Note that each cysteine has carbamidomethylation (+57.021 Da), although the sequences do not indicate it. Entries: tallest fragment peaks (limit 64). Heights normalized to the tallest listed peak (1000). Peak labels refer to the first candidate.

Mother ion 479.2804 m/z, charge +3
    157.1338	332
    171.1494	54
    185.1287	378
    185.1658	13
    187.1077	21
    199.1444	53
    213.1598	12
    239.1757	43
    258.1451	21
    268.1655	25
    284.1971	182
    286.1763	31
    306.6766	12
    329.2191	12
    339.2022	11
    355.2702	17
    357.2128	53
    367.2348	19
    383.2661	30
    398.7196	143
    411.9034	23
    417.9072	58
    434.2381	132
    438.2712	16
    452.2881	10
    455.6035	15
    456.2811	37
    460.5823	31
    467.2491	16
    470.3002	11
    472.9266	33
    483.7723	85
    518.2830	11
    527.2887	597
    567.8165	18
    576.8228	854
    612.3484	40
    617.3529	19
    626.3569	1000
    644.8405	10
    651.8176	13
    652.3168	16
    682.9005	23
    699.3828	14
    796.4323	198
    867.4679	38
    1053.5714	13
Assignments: y5 612.3484, y5^2 306.6766, y6 +S 699.3828, y7 +P 796.4323, y7^2 398.7196, y8 +A 867.4679, y8^2 434.2381, y9^2 +V 483.7723, y10 +S 1053.5714, y10^2 527.2887, y11^2 +V 576.8228, y12^2 +V 626.3569, y12^3 417.9072, y13^2 +L 682.9005, y13^3 455.6035, b2 +AL 185.1287, b3 +V 284.1971, b4 +V 383.2661, b5 +S 470.3002, y10-18^2 518.2830, y11-18^2 567.8165, y12-18^2 617.3529, b5-18 452.2881, a2 157.1338, a4 355.2702, internal VV-28 171.1494, internal LV-28 185.1658, internal VS 187.1077, internal VV 199.1444, internal LV 213.1598, internal SVA 258.1451, internal VAP 268.1655, internal VVS 286.1763, internal VSVA 357.2128
Candidate sequences: {"ALVVSVAPSPPRDK": "very strong, 99%"}
PTMs: none
Bond coverage: 9 of 13
Observed mass: 1434.819 Da

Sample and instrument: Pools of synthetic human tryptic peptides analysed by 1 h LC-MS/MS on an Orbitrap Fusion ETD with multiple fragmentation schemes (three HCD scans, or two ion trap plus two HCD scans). Experimental condition: run type: standard. Method used for fragmentation: HCD. Source: synthetic peptides.